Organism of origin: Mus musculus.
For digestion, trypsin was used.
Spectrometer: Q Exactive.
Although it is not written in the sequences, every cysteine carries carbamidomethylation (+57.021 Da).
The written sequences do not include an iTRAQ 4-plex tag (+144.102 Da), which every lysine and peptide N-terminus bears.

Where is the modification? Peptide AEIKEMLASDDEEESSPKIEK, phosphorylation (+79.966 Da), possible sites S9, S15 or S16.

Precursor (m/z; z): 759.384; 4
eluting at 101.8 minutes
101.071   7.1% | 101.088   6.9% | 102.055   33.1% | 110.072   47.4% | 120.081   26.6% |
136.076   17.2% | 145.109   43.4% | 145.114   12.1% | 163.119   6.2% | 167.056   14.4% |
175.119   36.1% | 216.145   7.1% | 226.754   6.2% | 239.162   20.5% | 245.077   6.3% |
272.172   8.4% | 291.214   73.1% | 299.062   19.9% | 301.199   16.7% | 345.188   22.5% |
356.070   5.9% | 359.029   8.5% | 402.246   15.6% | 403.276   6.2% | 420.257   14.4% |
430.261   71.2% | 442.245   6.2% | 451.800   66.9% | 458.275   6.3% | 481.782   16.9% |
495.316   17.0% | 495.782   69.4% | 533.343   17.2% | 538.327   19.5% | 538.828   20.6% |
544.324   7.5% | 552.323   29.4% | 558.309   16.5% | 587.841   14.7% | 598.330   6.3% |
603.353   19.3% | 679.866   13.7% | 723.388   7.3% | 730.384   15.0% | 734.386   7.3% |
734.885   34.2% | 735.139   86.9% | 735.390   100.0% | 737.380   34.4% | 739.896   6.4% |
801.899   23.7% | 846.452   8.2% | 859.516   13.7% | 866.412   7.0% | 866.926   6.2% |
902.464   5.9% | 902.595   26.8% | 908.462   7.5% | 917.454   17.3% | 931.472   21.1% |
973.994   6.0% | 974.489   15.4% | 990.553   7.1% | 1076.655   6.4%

Modification site S9, peptide AEIKEMLAS[+79.9663]DDEEESSPKIEK. The observation of y7^2 at 538.828, y8^2 at 603.353 and y7 at 1076.655 is consistent with S9 and inconsistent with S15. S9 fits y6^2 at 495.316, y7^2 at 538.828 and y8^2 at 603.353; the alternative, S16, fails to.

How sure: near certain
Peak identities: imm. E (102.055); cleaved tag (145.109); b1 (216.145); int. DE (245.077); y1 (291.214); b2 (345.188); y2-H2O (402.246); y4^2 (403.276); y2 (420.257); b5^2 (430.261); y5^2 (451.800); b3 (458.275); y6^2 (495.316); b6^2 (495.782); y3 (533.343); y7^2 (538.828); int. SSPK (544.324); b7^2 (552.323); b8^2 (587.841); y8^2 (603.353); b10-H3PO4^2 (679.866); y10-H2O^2 (723.388); precursor-H3PO4^4 (734.885); precursor-H3PO4^4 iso1 (735.139); precursor-H3PO4^4 iso2 (735.390); b11-H3PO4^2 (737.380); b12-H3PO4^2 (801.899); b5 (859.516); b13-H3PO4^2 (866.412); y5 (902.595); y14-H3PO4^2 (917.454); y15-H3PO4^2 (973.994); b6 (990.553); y7 (1076.655)